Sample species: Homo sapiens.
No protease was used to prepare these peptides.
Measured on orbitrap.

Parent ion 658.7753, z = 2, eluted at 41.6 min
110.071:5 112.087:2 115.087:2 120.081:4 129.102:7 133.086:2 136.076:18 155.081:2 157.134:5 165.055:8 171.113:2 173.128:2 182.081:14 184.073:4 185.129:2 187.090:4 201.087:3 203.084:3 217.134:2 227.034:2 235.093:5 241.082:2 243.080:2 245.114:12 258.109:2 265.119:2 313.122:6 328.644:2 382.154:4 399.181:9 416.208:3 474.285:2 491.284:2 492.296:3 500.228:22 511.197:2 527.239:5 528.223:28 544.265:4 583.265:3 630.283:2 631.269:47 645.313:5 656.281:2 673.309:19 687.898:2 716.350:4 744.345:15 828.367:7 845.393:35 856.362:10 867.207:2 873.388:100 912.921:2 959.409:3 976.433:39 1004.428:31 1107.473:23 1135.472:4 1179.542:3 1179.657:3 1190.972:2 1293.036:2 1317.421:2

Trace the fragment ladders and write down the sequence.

Converting the precursor at m/z 658.7753 (2+) to neutral mass gives 1315.536 Da.

From a start of one proton (1.007), the b ions read from the N-terminal end:
b ion 416.208: +415.201 = residues not identified by this step
b ion 544.265: +128.057 = Q
b ion 673.309: +129.044 = E
b ion 744.345: +71.036 = A
b ion 873.388: +129.043 = E
b ion 1004.428: +131.040 = M
b ion 1135.472: +131.044 = M
What is left from the last b ion to MH+ less water: 163.06 = Y

So far the sequence reads [415.201 Da]QEAEMMY, with masses in place of the unread parts.

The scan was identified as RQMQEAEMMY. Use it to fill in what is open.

Gap 415.201 -> RQM (415.200)
Its calculated mass is 1315.536 Da, and the precursor gives 1315.536.

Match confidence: almost certain, 99%
Assignments:
112.087 imm. R-NH3
136.076 imm. Y
182.081 y1
201.087 internal EA
258.109 internal QE
313.122 y2
328.644 b5-NH3(2+)
399.181 b3-NH3
416.208 b3
527.239 b4-NH3
544.265 b4
645.313 a5
656.281 b5-NH3
673.309 b5
716.350 a6
744.345 b6
845.393 a7
856.362 b7-NH3
873.388 b7
976.433 a8
1004.428 b8
1107.473 a9
1135.472 b9